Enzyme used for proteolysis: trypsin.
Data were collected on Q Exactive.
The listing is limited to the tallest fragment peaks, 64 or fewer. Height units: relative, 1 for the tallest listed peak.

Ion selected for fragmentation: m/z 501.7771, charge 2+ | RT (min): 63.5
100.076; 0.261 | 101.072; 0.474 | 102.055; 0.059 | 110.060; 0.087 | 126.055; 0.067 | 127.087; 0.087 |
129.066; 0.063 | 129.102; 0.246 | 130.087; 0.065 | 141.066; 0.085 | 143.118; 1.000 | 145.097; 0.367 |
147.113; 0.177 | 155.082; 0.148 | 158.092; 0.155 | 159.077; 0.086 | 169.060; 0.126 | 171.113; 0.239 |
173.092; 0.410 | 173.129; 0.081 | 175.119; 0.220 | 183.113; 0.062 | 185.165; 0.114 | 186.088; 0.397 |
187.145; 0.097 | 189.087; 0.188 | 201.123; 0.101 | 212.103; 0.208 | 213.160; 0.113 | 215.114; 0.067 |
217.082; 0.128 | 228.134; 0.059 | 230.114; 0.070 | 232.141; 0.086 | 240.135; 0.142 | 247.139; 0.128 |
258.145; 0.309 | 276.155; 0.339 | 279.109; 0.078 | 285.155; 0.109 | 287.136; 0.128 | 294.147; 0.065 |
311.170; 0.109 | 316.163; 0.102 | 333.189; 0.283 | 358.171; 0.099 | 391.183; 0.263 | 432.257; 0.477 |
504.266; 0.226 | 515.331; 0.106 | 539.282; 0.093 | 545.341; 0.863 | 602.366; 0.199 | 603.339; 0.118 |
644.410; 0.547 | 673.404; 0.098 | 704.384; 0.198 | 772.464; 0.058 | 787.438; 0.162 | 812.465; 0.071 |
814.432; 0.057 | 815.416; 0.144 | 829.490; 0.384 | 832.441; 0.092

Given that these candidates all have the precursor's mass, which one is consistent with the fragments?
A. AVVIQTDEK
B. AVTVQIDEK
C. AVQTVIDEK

It's C: AVQTVIDEK.

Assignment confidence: very high
Annotated peaks: 101.072: imm(Q), 102.055: imm(E), 129.102: y1-H2O, 130.087: y1-NH3, 143.118: a2, 147.113: y1, 171.113: b2, 258.145: y2-H2O, 276.155: y2, 391.183: y3, 504.266: y4, 603.339: y5, 704.384: y6, 814.432: y7-H2O, 815.416: y7-NH3, 832.441: y7
Likely also present: ATGQVLVTGR, 2+, precursor 501.29. Ions: 173.092: b2, 175.119: y1, 230.114: b3, 232.141: y2, 333.189: y3, 358.171: b4, 432.257: y4, 545.341: y5, 644.410: y6, 772.464: y7, 829.490: y8